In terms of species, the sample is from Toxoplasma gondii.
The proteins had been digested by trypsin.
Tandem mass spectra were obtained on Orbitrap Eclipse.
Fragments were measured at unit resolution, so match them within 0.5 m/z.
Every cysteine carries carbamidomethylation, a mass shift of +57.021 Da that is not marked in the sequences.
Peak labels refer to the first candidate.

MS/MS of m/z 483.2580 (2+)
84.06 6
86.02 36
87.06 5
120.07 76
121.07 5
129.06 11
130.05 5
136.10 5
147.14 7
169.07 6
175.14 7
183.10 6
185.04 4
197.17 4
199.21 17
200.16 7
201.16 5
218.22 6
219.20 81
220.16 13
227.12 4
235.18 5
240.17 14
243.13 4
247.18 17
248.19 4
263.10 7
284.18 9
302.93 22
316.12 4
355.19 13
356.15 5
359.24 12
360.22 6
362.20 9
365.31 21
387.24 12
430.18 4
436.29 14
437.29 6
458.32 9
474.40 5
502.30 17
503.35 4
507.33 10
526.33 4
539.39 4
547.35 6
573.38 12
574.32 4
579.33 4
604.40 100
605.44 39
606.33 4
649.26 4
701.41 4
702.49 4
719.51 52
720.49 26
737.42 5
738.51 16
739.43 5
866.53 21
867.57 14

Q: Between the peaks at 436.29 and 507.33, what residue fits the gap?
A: Between the peaks lies a gap of 71.04, matching alanine (A), for which the residue mass is 71.04.

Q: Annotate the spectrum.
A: y1 = 147.14; y2 = 218.22; y3 = 365.31; y4 = 436.29; y5 = 507.33; y6 = 604.40; y6^2+ = 302.93; y7 = 719.51; y8 = 866.53; b2 = 247.18; b3 = 362.20; y1-H2O = 129.06; y7-H2O = 701.41; y7-NH3 = 702.49; a2 = 219.20; a5 = 502.30; a6 = 573.38; precursor-H2O^2+ = 474.40; immonium F = 120.07; y6 13C = 605.44; y7 13C = 720.49; y8 13C = 867.57

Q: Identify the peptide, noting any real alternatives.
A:
  VFDPAAFAK (99%)

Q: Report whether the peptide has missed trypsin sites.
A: There are none.

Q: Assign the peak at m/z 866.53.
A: The peak at m/z 866.53 belongs to y8, i.e. the last 8 residues (FDPAAFAK), charge 1+.

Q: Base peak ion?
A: That's y6 at m/z 604.40, in other words the last 6 residues (PAAFAK), charge 1+.